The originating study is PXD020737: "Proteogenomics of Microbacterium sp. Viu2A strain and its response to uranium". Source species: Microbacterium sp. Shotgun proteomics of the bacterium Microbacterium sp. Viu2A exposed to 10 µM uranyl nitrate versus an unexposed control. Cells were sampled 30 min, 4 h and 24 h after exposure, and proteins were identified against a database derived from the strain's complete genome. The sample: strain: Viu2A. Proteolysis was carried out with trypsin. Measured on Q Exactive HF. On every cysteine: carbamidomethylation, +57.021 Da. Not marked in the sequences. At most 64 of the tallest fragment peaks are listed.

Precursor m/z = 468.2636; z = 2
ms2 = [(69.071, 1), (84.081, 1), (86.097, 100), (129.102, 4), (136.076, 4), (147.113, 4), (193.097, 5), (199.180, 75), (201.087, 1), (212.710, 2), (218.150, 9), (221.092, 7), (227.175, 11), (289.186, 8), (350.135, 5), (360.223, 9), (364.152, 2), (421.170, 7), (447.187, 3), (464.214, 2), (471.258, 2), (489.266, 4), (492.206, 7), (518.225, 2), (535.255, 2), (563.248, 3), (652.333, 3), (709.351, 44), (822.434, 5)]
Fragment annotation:
mz,ion
147.113,y1 +K
218.150,y2 +A
289.186,y3 +A
360.223,y4 +A
489.266,y5 +E
652.333,y6 +Y
709.351,y7 +G
822.434,y8 +I
227.175,b2 +LI
129.102,y1-18
471.258,y5-18
199.180,a2
193.097,int. GY-28
201.087,int. EA
221.092,int. GY
350.135,int. GYE
364.152,int. YEA
421.170,int. GYEA
84.081,imm. K-17
86.097,imm. L/I
136.076,imm. Y
Proposed peptide: LIGYEAAAK (99%)
Modifications: none
Molecular formula: C43H70N10O13
Error: +0.3 ppm
Backbone bonds with an ion: 8 of 8
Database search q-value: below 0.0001
Stretches of unproven order: none